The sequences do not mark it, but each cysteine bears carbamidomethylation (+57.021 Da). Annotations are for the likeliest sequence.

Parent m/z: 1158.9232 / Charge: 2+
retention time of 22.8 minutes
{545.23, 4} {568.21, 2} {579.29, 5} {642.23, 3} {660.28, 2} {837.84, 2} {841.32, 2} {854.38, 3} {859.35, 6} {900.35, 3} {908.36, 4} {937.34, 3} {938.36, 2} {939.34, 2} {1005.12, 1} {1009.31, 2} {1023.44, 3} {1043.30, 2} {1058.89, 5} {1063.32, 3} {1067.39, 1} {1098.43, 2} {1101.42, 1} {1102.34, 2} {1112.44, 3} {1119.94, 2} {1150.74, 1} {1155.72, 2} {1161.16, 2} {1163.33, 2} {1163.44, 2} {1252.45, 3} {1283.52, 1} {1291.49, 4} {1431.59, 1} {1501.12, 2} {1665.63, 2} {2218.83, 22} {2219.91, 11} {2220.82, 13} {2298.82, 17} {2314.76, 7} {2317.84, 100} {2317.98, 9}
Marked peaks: b5 = 545.23 | y5 = 579.29 | b6-18 = 642.23 | y14-98^2 = 837.84 | b8-18 = 841.32 | b8 = 859.35 | y7 = 937.34 | b9-17 = 1009.31 | y17^2 = 1058.89 | y10 = 1291.49 | y12-98 = 1431.59
Leading candidate: AEENTDQAS[Phospho]PQEDY[Phospho]AGFER
Probability correct: 90%
Modified residues: phosphorylation on S9 and phosphorylation on Y14
Chemical formula: C89H131N25O44P2
Bonds covered: 6 of 18
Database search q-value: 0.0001
Observed mass: 2315.832 Da

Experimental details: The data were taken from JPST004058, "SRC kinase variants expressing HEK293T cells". The sample material stems from Homo sapiens. Sample conditions: strain: HEK293T; material: cell lysate; extract: TiO2 phosphopeptide enrichment. Protease for the digest: trypsin.